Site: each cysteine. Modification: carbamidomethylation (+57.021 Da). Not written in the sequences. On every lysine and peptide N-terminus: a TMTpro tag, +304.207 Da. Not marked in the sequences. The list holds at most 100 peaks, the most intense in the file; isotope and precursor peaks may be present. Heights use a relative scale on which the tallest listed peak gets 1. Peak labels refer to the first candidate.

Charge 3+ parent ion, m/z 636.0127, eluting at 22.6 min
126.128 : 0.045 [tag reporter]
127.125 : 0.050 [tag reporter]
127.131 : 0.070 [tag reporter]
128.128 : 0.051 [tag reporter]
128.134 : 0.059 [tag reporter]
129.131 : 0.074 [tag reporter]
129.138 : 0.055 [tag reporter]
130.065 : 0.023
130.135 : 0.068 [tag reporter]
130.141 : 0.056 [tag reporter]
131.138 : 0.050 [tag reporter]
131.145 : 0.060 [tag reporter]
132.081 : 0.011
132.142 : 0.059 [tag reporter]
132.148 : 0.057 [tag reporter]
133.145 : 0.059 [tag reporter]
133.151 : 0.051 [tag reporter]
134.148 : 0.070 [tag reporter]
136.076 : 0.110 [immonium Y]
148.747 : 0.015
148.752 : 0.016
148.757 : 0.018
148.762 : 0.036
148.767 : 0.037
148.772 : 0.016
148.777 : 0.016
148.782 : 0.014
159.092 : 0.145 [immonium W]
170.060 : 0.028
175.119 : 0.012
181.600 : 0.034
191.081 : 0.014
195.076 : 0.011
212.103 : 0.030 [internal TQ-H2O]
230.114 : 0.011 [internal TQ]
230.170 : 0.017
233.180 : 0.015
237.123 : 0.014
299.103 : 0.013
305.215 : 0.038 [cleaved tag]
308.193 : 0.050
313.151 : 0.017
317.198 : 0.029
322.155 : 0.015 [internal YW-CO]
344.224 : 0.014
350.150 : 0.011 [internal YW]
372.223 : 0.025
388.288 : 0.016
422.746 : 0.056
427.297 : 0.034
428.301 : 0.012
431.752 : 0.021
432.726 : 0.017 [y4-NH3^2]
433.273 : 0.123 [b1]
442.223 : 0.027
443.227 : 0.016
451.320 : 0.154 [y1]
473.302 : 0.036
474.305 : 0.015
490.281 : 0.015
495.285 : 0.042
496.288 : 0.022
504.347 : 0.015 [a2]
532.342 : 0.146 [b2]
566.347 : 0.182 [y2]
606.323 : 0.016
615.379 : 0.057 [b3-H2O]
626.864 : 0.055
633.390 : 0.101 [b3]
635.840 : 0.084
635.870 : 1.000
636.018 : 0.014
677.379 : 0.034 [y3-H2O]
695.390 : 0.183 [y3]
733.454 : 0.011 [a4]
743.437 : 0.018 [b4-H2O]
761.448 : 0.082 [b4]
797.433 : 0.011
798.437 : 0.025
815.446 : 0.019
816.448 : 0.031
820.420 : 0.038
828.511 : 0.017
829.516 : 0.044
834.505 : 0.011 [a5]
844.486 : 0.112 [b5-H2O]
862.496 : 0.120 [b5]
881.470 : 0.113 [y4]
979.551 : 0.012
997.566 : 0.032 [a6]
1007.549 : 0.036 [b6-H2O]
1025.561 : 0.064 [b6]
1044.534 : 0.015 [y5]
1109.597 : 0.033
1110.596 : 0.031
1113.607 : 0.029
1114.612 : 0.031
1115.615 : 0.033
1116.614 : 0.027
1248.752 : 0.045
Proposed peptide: QVTQTYWEDK (confident, 99%)
Modifications: only the fixed ones; Molecular formula: C74[13C]14H134N16[15N]4O26; Calculated monoisotopic mass: 1905.0129 Da; Precursor mass error: +1.8 ppm; Intensity explained: 55%; Backbone bonds with an ion: 9 of 9; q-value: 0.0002; Protein's organism: Mus musculus; Measured neutral mass: 1905.016 Da

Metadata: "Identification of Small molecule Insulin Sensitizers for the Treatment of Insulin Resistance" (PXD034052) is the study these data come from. organism=Mus musculus. The sample: multiplex: pooled TMTpro-16plex channels of mixed experimental conditions. Digestion: trypsin. Mass spectrometer Orbitrap Eclipse, fragmentation HCD.